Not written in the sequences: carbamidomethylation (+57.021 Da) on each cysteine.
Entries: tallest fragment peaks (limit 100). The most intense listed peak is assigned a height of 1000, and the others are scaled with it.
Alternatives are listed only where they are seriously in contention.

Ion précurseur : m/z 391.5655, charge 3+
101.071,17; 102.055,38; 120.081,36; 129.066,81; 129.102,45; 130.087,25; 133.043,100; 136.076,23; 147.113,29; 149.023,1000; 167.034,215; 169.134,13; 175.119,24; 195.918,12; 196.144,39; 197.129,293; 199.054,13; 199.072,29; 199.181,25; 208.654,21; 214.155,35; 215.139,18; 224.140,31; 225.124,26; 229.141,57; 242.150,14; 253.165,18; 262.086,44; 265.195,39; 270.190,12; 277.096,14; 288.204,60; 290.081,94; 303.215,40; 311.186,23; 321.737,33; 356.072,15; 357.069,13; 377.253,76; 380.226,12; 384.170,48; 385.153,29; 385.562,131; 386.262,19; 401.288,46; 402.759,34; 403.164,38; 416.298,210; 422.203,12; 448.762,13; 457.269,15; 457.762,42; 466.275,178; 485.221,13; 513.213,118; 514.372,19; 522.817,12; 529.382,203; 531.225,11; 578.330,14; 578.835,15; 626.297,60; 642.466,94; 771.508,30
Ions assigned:
147.113  y1
303.215  y2
416.298  y3
208.654  y3^2+
529.382  y4
265.195  y4^2+
642.466  y5
321.737  y5^2+
771.508  y6
386.262  y6^2+
466.275  y7^2+
311.186  y7^3+
522.817  y8^2+
242.150  b2
531.225  b4
129.102  y1-H2O
130.087  y1-NH3
377.253  y6-H2O^2+
457.269  y7-H2O^2+
457.762  y7-NH3^2+
224.140  b2-H2O
225.124  b2-NH3
384.170  b3-H2O
385.153  b3-NH3
513.213  b4-H2O
626.297  b5-H2O
101.071  a1
214.155  a2
385.562  prec-H2O^3+
403.164  ICE internal
102.055  imm(E)
133.043  imm(C(cam))
Call: QICELLLRK 99%
Modified residues: only the fixed ones
Calculated mass: 1171.6747 Da
Share of listed intensity explained: 44%
Source protein: Poly [ADP-ribose] polymerase tankyrase-2 (TNKS2, Q9H2K2)
Protein positions: 381-389
Taxon: Homo sapiens
Neutral mass: 1171.675 Da

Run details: Sampled organism(s): Homo sapiens. Conditions of this sample: strain: HEK293T; medium: DMEM with 10% fetal calf serum and 2 mM glutamine; method: Q Exactive, HCD, label-free. The proteins were cleaved with trypsin. Precursors were fragmented using HCD.